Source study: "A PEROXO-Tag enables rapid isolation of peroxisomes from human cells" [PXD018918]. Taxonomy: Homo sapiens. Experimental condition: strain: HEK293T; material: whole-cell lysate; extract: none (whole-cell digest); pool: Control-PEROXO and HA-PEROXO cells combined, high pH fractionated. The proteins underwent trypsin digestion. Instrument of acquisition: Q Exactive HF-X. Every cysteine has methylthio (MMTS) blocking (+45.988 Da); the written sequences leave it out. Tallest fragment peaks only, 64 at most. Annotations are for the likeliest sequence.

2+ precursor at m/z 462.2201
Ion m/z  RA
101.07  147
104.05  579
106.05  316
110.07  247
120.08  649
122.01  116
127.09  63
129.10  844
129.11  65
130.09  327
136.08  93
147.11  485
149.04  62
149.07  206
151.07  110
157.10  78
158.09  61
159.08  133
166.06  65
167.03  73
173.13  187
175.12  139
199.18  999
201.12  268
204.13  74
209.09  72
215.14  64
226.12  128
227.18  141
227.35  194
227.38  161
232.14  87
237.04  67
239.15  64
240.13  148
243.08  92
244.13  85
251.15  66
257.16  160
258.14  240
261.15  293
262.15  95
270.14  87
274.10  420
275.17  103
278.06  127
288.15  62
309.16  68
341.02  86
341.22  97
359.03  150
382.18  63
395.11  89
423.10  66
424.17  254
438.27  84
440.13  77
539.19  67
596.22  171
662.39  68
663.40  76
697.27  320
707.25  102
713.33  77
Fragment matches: y1 +K 147.11, y2 +Q 275.17, y3 +C 424.17, y4 +D 539.19, y5 +G 596.22, y6 +T 697.27, b2 +LL 227.18, y1-H2O 129.10, y1-NH3 130.09, y2-H2O 257.16, y2-NH3 258.14, a2 199.18, internal TGD 274.10, Q immonium 101.07
Suggested sequence: LLTGDCQK
Estimated probability: 99%
Also possible: none in contention
Mods: only the fixed ones; Formula: C37H66N10O13S2; Calculated monoisotopic mass: 922.4252 Da; Error: +0.5 ppm; Matched intensity: 42%; Backbone bonds with an ion: 6 of 7; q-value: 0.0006; Protein's organism: Homo sapiens; Measured neutral mass: 922.426 Da; Order taken from the database: none